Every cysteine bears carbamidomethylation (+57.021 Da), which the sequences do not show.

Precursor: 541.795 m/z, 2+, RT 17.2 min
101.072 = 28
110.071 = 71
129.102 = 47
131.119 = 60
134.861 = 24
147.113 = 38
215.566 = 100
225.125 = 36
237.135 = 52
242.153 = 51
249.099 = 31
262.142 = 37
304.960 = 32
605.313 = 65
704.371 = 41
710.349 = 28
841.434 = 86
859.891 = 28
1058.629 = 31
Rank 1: IQHVELTDK (prob. 0.99)
Formula: C47H79N13O16; Matched intensity: 62%; Bonds covered: 5 of 8; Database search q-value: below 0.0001; From protein: ESX-1 secretion-associated protein EspH (espH, O69732); Location: 85-93; Organism: Mycobacterium tuberculosis; Measured neutral mass: 1081.575 Da; Order taken from the database: I1-Q2, E5-T7
Labelled peaks:
101.072 = 28 "imm(Q)"
110.071 = 71 "imm(H)"
129.102 = 47 "y1-18"
131.119 = 60 "?"
134.861 = 24 "?"
147.113 = 38 "y1"
215.566 = 100 "?"
225.125 = 36 "b2-17"
237.135 = 52 "int(HV)"
242.153 = 51 "b2"
249.099 = 31 "?"
262.142 = 37 "y2"
304.960 = 32 "?"
605.313 = 65 "y5"
704.371 = 41 "y6"
710.349 = 28 "?"
841.434 = 86 "y7"
859.891 = 28 "?"
1058.629 = 31 "?"

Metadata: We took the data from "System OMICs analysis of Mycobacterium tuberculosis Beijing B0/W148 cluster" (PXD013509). Sampled organism(s): Mycobacterium tuberculosis. The sample: material: cells; medium: Middlebrook 7H9 with OADC; extract: whole-cell lysate, in-gel trypsin digest. For digestion, trypsin was used. Measured on Q Exactive.